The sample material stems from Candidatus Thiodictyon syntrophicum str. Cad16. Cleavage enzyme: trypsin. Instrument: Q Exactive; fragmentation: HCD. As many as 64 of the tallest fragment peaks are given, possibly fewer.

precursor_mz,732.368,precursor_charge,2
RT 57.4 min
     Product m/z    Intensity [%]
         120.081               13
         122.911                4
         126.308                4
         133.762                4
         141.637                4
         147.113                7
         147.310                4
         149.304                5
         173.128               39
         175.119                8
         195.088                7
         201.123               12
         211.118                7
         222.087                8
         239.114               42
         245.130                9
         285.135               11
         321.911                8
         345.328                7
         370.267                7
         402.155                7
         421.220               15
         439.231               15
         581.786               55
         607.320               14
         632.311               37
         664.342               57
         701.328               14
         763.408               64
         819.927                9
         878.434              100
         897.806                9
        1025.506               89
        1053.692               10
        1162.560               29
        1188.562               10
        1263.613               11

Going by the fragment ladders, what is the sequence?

The precursor's neutral mass is 1462.721 Da, given m/z 732.368 and charge 2+.

y ladder (C-terminus first), start = water + proton (19.018):
y1 175.119: +156.101 = R
y? 607.320: +432.201 = an unassigned stretch
y? 664.342: +57.022 = G
y? 763.408: +99.066 = V
y? 878.434: +115.026 = D
y? 1025.506: +147.072 = F
y? 1162.560: +137.054 = H
y? 1263.613: +101.053 = T
From the final y ion to the full peptide (MH+): 200.12 = a gap (could be L/I + S, or T + V, in either order)

b-ion series, N-terminus onward, starting at 1.007 (a proton):
b2 201.123: +200.116 = a gap (could be L/I + S, or T + V, in either order)
b4 439.231: +238.108 = a gap (could be H + T, in either order)
b6 701.328: +262.097 = a gap (could be D + F, or M + M, in either order)
b? 1188.562: +487.234 = an unassigned stretch
How far from the last b ion to MH+ minus water? 257.16 = a gap (could be E + K, or R + T, in either order)

Between the cleavages of b 1188.562 and y 607.320, by the precursor mass: 331.15 = an unassigned stretch
Between the cleavages of b 1188.562 and y 175.119, by the precursor mass: 101.06 = T

So far the sequence reads [gap 200.116]THFDVG[gap 331.15]TR, with masses in place of the unread parts.

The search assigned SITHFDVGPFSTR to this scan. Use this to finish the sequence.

- SI: calculated 200.116, observed 200.116
- PFS: calculated 331.153, observed 331.15
The peptide's calculated mass is 1462.720 Da.

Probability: 0.99
Annotated peaks: 120.08: imm(F), 173.13: a2, 175.12: y1, 201.12: b2, 211.12: internal-TH-CO, 239.11: internal-TH, 245.13: internal-PF, 285.14: internal-HF, 421.22: b4-H2O, 439.23: b4, 581.79: y10 2+, 607.32: y5, 632.31: y11 2+, 664.34: y6, 701.33: b6, 763.41: y7, 878.43: y8, 1025.51: y9, 1162.56: y10, 1188.56: b11, 1263.61: y11